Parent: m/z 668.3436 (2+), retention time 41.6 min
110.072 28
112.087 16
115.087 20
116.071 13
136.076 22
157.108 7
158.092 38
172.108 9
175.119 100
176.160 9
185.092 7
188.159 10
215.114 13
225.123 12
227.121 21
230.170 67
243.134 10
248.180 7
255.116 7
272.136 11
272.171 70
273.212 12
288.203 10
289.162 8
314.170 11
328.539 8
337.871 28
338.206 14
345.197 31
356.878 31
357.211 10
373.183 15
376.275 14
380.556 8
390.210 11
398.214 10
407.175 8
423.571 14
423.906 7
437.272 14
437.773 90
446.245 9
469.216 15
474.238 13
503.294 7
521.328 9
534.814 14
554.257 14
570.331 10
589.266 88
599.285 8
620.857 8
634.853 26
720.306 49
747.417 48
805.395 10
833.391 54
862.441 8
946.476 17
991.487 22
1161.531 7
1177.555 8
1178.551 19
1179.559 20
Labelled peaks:
175.119	y1
289.162	y3
390.210	y4
503.294	y5
747.417	y7
862.441	y8
991.487	y9
345.197	b1
474.238	b2
589.266	b3
720.306	b4
833.391	b5
946.476	b6
157.108	y1-H2O
158.092	y1-NH3
215.114	y2-NH3
272.136	y3-NH3
373.183	y4-NH3
446.245	a2
805.395	a5
112.087	immonium R-NH3
230.170	tag ion
Peptide: (tmt)-DEDMLITGGR (99%)
Mods: a TMT 6/10/11-plex tag on the N-terminus | Chemical formula: C52[13C]4H95N14[15N]O20S | Bond coverage: 8 of 9 | From protein: Xanthine dehydrogenase/oxidase (Xdh, Q00519) | Position in protein: 833-842 | Protein's organism: Mus musculus

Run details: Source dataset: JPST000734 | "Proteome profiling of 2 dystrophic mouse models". Source organism: Mus musculus. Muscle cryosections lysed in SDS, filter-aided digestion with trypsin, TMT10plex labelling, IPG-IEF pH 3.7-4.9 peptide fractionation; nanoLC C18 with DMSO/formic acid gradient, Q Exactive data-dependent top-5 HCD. Conditions of this sample: strain: C57BL/6 background; material: tibialis anterior muscle; health: mixed: healthy and Duchenne muscular dystrophy models; time: 16 weeks of age; multiplexed genotypes: wild type, mdx, mdx52 (3 mice each); fraction: IEF fraction 10. Peptides were generated by digestion with trypsin. Fragment spectra were generated by HCD and measured on Q Exactive.